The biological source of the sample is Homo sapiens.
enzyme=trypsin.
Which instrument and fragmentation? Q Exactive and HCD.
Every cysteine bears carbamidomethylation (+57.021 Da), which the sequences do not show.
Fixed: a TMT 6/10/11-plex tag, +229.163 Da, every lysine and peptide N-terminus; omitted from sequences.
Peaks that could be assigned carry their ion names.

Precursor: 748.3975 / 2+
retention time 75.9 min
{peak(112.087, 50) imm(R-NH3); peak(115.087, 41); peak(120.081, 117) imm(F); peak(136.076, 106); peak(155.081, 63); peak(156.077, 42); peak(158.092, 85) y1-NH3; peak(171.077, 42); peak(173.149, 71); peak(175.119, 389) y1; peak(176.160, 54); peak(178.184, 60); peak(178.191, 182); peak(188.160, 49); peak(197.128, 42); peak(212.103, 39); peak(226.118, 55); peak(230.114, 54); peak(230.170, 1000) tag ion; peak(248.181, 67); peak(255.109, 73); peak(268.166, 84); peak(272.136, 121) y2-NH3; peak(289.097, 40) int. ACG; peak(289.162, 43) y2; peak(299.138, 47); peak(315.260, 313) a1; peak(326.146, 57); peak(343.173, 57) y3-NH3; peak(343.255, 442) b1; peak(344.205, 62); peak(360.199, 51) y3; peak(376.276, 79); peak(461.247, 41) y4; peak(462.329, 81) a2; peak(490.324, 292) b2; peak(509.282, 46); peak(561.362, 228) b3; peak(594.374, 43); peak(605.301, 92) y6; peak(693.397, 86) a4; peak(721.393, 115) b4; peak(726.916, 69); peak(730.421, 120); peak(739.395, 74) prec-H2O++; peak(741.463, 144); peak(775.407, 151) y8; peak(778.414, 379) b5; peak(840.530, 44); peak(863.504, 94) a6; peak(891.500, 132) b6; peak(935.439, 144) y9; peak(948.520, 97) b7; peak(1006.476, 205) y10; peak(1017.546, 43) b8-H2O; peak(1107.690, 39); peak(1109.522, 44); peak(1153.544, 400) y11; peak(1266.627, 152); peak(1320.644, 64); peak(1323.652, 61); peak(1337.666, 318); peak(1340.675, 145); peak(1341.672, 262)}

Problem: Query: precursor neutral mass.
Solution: The m/z less the proton mass (1.00728), all multiplied by 2, is 1494.780 Da.

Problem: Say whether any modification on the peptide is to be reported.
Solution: Nope.

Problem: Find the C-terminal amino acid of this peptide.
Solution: It is arginine (R).

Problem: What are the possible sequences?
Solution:
* LFACGIGSTANR (0.99)

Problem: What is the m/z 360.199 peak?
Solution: m/z 360.199 corresponds to y3, i.e. the last 3 residues (ANR), charge 1+.

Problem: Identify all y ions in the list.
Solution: y1, y2, y3, y4, y6, y8, y9, y10 and y11.

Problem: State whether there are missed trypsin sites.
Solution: Count: 0.